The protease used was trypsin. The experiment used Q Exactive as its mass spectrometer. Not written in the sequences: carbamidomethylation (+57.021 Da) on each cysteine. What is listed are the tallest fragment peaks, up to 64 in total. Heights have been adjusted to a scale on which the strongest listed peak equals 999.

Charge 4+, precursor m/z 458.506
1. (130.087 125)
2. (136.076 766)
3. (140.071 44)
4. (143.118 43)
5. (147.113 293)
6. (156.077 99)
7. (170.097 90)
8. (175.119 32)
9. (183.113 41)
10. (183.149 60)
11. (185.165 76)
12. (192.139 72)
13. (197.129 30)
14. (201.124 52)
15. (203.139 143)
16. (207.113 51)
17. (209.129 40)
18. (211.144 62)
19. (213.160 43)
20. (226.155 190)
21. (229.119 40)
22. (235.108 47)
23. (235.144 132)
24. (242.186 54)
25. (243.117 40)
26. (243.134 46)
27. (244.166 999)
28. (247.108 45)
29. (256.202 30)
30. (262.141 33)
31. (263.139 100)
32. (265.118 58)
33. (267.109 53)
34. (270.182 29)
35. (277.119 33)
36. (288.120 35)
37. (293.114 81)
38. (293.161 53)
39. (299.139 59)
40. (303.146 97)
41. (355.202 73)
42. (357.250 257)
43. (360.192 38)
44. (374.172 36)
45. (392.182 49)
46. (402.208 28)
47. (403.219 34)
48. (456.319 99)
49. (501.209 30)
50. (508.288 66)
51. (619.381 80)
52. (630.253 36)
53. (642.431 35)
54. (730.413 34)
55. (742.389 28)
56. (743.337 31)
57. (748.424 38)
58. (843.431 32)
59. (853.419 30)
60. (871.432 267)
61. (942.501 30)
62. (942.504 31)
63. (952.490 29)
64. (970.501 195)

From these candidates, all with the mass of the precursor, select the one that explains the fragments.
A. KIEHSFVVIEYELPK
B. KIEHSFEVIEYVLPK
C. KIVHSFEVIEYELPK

B, KIEHSFEVIEYVLPK.

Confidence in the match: very high
Fragment matches: 147.113 [y1]; 244.166 [y2]; 357.250 [y3]; 456.319 [y4]; 619.381 [y5]; 748.424 [y6]; 242.186 [b2]; 508.288 [b4]; 742.389 [b6]; 871.432 [b7]; 970.501 [b8]; 130.087 [y1-NH3]; 226.155 [y2-H2O]; 730.413 [y6-H2O]; 853.419 [b7-H2O]; 952.490 [b8-H2O]; 843.431 [a7]; 942.504 [a8]; 183.149 [internal-LP-CO]; 185.165 [internal-VI-CO]; 201.124 [internal-EV-CO]; 207.113 [internal-SF-CO]; 211.144 [internal-LP]; 213.160 [internal-VI]; 229.119 [internal-EV]; 235.108 [internal-SF]; 235.144 [internal-YV-CO]; 243.134 [internal-IE]; 263.139 [internal-YV]; 265.118 [internal-EY-CO]; 267.109 [internal-EH]; 277.119 [internal-FE]; 293.114 [internal-EY]; 374.172 [internal-EYV-H2O]; 392.182 [internal-EYV]; 501.209 [internal-EHSF]; 136.076 [imm Y]